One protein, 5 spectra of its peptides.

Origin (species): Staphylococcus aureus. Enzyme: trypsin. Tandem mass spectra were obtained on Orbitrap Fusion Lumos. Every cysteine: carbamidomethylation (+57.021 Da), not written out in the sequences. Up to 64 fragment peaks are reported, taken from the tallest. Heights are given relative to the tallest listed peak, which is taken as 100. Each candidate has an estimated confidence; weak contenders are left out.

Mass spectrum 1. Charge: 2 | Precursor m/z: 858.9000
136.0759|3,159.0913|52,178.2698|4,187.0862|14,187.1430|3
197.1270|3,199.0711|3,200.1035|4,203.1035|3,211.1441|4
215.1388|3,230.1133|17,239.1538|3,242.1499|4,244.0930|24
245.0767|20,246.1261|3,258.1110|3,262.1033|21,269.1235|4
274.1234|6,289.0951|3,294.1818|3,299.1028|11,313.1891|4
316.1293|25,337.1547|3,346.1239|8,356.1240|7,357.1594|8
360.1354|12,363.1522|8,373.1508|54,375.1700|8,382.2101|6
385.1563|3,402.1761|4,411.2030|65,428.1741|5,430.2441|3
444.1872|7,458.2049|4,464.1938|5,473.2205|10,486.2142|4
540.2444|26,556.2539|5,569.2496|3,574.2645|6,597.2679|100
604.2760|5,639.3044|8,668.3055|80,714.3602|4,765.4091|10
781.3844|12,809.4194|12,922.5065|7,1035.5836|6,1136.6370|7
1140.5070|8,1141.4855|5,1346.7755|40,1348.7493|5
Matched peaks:
ion	m/z
y2+ +QD	262.1033
y3+ +T	363.1522
y4+ +T	464.1938
b3+ +(-17.03)-QIW	411.2030
b4+ +E	540.2444
b5+ +G	597.2679
b6+ +A	668.3055
b7+ +I	781.3844
b10+ +AQC	1140.5070
y2-H2O+	244.0930
y2-NH3+	245.0767
y3-NH3+	346.1239
a2+	197.1270
int(LT-CO)	187.1430
int(AQ)	200.1035
int(TT)	203.1035
int(LT)	215.1388
int(TQ)	230.1133
int(GAI)	242.1499
int(CL-CO)	246.1261
int(CL)	274.1234
int(QC)	289.0951
int(IAQ)	313.1891
int(WE)	316.1293
int(CLT-H2O)	357.1594
int(AQC)	360.1354
int(WEG)	373.1508
int(CLT)	375.1700
int(WEGA)	444.1872
int(IAQC)	473.2205
Imm-W	159.0913
Interpretation: (-17.03)-QIWEGAIAQCLTTQD [0.99]

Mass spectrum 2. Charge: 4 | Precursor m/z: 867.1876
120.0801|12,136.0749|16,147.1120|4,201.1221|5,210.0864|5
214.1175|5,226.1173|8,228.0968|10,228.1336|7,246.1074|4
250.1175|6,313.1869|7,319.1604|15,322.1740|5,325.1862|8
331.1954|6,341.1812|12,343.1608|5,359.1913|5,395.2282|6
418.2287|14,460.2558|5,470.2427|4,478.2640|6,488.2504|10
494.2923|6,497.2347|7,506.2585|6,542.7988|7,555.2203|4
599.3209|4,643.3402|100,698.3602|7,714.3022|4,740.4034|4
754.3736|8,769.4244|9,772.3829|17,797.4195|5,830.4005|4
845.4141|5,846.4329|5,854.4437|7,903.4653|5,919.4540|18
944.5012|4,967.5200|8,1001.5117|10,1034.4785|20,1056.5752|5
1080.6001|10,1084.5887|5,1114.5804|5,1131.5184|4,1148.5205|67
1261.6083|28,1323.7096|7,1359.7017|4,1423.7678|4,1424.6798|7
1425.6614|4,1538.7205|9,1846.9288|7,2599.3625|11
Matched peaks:
ion	m/z
y1+ +K	147.1120
y3+ +GD	319.1604
y4+ +V	418.2287
y6+ +PQ	643.3402
y6++	322.1740
y7+ +E	772.3829
y8+ +F	919.4540
y9+ +D	1034.4785
y10+ +N	1148.5205
y11+ +L	1261.6083
y12+ +Y	1424.6798
y13+ +N	1538.7205
b3+ +GTS	246.1074
b4+ +I	359.1913
b5+ +F	506.2585
b11+	1056.5752
b14+ +M(+15.99)VG	1359.7017
y7-H2O+	754.3736
b3-H2O+	228.0968
b4-H2O+	341.1812
b5-H2O+	488.2504
a4+	331.1954
a5+	478.2640
int(SI)	201.1221
int(NV)	214.1175
int(PQ)	226.1173
int(LN)	228.1336
int(PQV)	325.1862
int(ENV)	343.1608
int(PTPV)	395.2282
int(PQVGD)	497.2347
int(PVVGM(+15.99)V)	599.3209
Imm-F	120.0801
Imm-Y	136.0749
Interpretation: GTSIFPTPVVGM(+15.99)VGLIENVNYLNDFEPQVGDK [0.99]

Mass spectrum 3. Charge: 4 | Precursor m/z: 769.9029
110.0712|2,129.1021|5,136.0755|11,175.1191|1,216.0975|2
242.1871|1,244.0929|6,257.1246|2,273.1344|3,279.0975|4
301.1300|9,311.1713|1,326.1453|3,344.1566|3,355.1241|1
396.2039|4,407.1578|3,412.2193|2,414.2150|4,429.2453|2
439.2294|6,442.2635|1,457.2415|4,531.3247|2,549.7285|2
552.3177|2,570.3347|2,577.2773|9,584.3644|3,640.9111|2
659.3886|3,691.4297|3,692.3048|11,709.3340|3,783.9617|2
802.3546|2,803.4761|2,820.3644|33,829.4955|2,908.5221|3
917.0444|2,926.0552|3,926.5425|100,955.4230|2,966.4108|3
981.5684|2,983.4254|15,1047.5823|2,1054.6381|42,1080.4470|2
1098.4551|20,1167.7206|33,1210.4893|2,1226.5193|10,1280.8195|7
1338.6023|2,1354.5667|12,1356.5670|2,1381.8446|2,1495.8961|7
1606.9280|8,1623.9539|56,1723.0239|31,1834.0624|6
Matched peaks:
ion	m/z
y1+ +R	175.1191
y5+	531.3247
y6+ +Q	659.3886
y8+ +GL	829.4955
y9+ +P	926.5425
y10+ +K	1054.6381
y11+ +I	1167.7206
y11++	584.3644
y12++ +I	640.9111
y13+ +T	1381.8446
y13++	691.4297
y14+ +N	1495.8961
y16+ +GA	1623.9539
y17+ +V	1723.0239
y20++ +DQQ	1047.5823
b2+ +HY	301.1300
b3+ +L	414.2150
b4+ +Y	577.2773
b5+ +D	692.3048
b6+ +Q	820.3644
b7+ +Y	983.4254
b8+ +D	1098.4551
b8++	549.7285
b9+ +Q	1226.5193
b10+ +Q	1354.5667
y16-NH3+	1606.9280
y16-H2O++	803.4761
y18-NH3+	1834.0624
y18-H2O++	917.0444
y19-NH3++	981.5684
b3-H2O+	396.2039
b6-H2O+	802.3546
b8-H2O+	1080.4470
a2+	273.1344
int(NT)	216.0975
int(IK)	242.1871
int(DQ)	244.0929
int(QQ)	257.1246
int(YD)	279.0975
int(GANT)	344.1566
int(YDQ)	407.1578
int(NTII)	442.2635
Imm-H	110.0712
Imm-Y	136.0755
Interpretation: HYLYDQYDQQVGANTIIKPGLQASVVR [0.99]

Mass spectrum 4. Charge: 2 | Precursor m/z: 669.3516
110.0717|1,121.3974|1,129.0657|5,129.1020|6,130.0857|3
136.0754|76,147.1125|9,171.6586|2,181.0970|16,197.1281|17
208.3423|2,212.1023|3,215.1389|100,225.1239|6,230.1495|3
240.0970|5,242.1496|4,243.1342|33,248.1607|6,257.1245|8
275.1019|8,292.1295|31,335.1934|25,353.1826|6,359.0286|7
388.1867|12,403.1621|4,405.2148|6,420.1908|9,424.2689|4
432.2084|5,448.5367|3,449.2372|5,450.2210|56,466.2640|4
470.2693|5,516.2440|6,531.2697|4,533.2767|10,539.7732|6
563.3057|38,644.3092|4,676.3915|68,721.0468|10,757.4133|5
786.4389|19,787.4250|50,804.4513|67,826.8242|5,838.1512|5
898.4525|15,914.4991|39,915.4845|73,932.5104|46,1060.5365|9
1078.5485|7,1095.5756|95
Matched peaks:
ion	m/z
y1+ +K	147.1125
y2+ +T	248.1607
y3+ +S	335.1934
y4+ +D	450.2210
y5+ +I	563.3057
y6+ +L	676.3915
y7+ +Q	804.4513
y8+ +Q	932.5104
y9+ +Y	1095.5756
b2+ +EI	243.1342
y1-H2O+	129.1020
y1-NH3+	130.0857
y2-H2O+	230.1495
y4-H2O+	432.2084
y7-H2O+	786.4389
y7-NH3+	787.4250
y8-H2O+	914.4991
y8-NH3+	915.4845
y9-NH3+	1078.5485
y9-NH3++	539.7732
b2-H2O+	225.1239
b3-H2O+	388.1867
b4-H2O+	516.2440
b5-H2O+	644.3092
a2+	215.1389
int(QL)	242.1496
int(QQ)	257.1245
int(YQ)	292.1295
int(IYQ)	405.2148
int(YQQ)	420.1908
int(IYQQ)	533.2767
Imm-Y	136.0754
Interpretation: EIYQQLIDSTK [0.99]

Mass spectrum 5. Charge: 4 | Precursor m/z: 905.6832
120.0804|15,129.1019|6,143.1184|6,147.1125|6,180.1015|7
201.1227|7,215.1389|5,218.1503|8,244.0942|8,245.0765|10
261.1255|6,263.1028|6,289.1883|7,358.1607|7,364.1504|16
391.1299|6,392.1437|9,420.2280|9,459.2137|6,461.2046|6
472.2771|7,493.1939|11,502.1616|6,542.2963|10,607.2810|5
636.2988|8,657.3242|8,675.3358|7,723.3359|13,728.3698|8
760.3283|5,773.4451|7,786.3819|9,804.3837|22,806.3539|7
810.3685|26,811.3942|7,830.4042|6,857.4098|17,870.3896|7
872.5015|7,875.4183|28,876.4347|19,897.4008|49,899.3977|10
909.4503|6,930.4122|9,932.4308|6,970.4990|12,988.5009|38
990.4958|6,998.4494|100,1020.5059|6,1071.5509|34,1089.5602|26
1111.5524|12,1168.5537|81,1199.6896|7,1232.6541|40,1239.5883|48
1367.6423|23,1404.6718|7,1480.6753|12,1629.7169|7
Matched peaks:
ion	m/z
y1+ +K	147.1125
y2+ +A	218.1503
y3+ +A	289.1883
y4+ +M	420.2280
y6+ +SE	636.2988
y7+ +S	723.3359
y8+ +S	810.3685
y9+ +S	897.4008
y10+ +T	998.4494
y12+ +GL	1168.5537
y13+ +A	1239.5883
y15+ +GA	1367.6423
y17+ +DM(+15.99)	1629.7169
b2+ +LM(+15.99)	261.1255
b4+ +EA	461.2046
b6+ +TL	675.3358
b7+ +E	804.3837
b8+ +A	875.4183
b9+ +I	988.5009
b10+ +T	1089.5602
b13+ +FDE	1480.6753
y1-H2O+	129.1019
y2-NH3+	201.1227
y17-H2O++	806.3539
y18-H2O++	870.3896
b6-H2O+	657.3242
b7-H2O+	786.3819
b8-H2O+	857.4098
b9-H2O+	970.4990
b10-H2O+	1071.5509
int(TL)	215.1389
int(QD)	244.0942
int(DE)	245.0765
int(FD)	263.1028
int(DEL)	358.1607
int(TFD)	364.1504
int(QDM(+15.99))	391.1299
int(FDE)	392.1437
int(TFDE)	493.1939
Imm-F	120.0804
Interpretation: LM(+15.99)EATLEAITFDELVGIQDM(+15.99)GAAGLTSSSSEMAAK [0.99]

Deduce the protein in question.
Phosphoribosylformylglycinamidine synthase subunit PurL (purL, P65900).

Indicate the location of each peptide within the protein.
LMEATLEAITFDELVGIQDMGAAGLTSSSSEMAAK (255-289), HYLYDQYDQQVGANTIIKPGLQASVVR (419-445), EIYQQLIDSTK (506-516), GTSIFPTPVVGMVGLIENVNYLNDFEPQVGDK (542-573), QIWEGAIAQCLTTQD (715-729).

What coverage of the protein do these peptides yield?
Together they cover 120 out of 729 residues (16%).